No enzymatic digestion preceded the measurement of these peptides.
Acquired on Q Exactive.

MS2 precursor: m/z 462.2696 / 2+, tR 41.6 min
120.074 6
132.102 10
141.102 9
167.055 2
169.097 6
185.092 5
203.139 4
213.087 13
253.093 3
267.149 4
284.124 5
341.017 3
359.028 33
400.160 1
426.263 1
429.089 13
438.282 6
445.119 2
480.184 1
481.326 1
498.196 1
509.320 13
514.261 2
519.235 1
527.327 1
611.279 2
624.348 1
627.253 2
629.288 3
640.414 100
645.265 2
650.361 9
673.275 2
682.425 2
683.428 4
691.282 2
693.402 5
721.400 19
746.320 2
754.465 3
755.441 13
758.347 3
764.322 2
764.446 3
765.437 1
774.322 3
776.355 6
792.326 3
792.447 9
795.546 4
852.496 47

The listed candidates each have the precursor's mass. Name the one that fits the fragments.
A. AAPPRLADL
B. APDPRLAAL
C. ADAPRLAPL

B - APDPRLAAL. The number of matched b and y ions is 3 for A, 9 for B and 4 for C.

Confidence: 0.99
Explained peaks: y1 132.102, a2 141.102, b2 169.097, internal PD-28 185.092, y2 203.139, internal PD 213.087, b3 284.124, internal PRLA 438.282, internal PRLAA 509.320, y6 640.414, b6 650.361, a7 693.402, b7 721.400, y7 755.441, y8 852.496